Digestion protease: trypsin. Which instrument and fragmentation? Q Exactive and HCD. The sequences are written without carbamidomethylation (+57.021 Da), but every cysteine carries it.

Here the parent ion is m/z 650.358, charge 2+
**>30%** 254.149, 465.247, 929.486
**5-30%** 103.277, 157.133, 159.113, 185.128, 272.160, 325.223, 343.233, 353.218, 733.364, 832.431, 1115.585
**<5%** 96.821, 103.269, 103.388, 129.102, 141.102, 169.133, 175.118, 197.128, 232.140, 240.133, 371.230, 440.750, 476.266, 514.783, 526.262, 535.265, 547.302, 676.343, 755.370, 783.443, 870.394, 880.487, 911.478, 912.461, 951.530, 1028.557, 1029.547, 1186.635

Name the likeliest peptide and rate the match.
IASVPVGEAMLGR (confidence 99%)

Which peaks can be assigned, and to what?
{"y1 +R": 175.118, "y2 +G": 232.140, "y4 +ML": 476.266, "y5 +A": 547.302, "y6 +E": 676.343, "y7 +G": 733.364, "y8 +V": 832.431, "y9 +P": 929.486, "y9^2+": 465.247, "y10 +V": 1028.557, "y10^2+": 514.783, "y11 +S": 1115.585, "y12 +A": 1186.635, "b2 +IA": 185.128, "b3 +S": 272.160, "b4 +V": 371.230, "y9-H2O": 911.478, "y9-NH3": 912.461, "b3-H2O": 254.149, "b4-H2O": 353.218, "a2": 157.133, "a4": 343.233, "VP-CO internal": 169.133, "VP internal": 197.128}

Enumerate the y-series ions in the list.
y1, y2, y4, y5, y6, y7, y8, y9, y10, y11 and y12.

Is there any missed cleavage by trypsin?
Missed sites: 0.

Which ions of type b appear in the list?
b2, b3 and b4.